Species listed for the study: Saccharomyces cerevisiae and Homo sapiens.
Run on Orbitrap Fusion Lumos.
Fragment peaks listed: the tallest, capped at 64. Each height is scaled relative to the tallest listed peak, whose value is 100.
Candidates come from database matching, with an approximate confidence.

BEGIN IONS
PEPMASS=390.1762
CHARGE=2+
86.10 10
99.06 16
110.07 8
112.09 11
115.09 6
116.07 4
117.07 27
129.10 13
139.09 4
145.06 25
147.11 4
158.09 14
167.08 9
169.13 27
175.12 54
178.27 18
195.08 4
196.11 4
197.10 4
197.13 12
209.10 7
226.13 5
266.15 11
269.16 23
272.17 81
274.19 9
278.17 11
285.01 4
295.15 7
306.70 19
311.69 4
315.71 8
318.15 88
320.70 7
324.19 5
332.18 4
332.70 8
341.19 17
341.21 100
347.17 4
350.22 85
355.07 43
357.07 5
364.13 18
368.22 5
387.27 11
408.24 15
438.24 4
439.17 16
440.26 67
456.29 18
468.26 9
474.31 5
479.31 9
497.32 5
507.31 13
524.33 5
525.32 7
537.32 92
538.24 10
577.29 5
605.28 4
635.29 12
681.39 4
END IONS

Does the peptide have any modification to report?
Yes, the peptide bears phosphorylation on S5.

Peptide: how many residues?
7 residues.

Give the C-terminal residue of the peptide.
Arginine, symbol R.

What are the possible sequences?
GSPVS[+79.9663]PR - confident, 99%

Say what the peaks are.
537.32,y5-H3PO4
318.15,y5++
272.17,y2
440.26,y4-H3PO4
175.12,y1
117.07,a2
169.13,int(PV-CO)
145.06,b2
269.16,y5-H3PO4++
364.13,int(PVS[+79.9663])
439.17,y3
158.09,y1-NH3
635.29,y5
197.13,int(PV)
112.09,imm R-NH3
538.24,y4

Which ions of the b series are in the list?
b2.